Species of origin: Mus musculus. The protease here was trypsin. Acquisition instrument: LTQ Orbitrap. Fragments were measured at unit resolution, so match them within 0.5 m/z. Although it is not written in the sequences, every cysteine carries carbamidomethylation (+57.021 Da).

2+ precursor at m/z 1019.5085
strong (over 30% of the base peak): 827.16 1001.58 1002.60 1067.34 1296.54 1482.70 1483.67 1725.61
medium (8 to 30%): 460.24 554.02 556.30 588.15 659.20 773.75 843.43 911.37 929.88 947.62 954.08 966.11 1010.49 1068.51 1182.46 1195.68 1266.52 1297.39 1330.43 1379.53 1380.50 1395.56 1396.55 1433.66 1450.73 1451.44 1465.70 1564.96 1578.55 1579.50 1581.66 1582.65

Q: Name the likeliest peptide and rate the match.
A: ISNAAVSVNDHSALAQFCK[Label:13C(6)]
ID confidence: high, 99%

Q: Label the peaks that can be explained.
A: 460.24 (y3); 556.30 (b6); 588.15 (y4); 659.20 (y5); 827.16 (y15++); 843.43 (y7); 1010.49 (p-H2O++); 1067.34 (y9); 1068.51 (y9 isotope); 1182.46 (y10); 1195.68 (b12); 1266.52 (b13); 1296.54 (y11); 1297.39 (y11 isotope); 1379.53 (b14); 1380.50 (b14 isotope); 1395.56 (y12); 1396.55 (y12 isotope); 1433.66 (b15-NH3); 1450.73 (b15); 1465.70 (y13-NH3); 1482.70 (y13); 1483.67 (y13 isotope); 1578.55 (b16); 1579.50 (b16 isotope); 1581.66 (y14); 1725.61 (b17)

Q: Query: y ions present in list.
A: y3, y4, y5, y7, y9, y10, y11, y12, y13, y14 and y15.

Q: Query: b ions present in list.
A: b6, b12, b13, b14, b15, b16 and b17.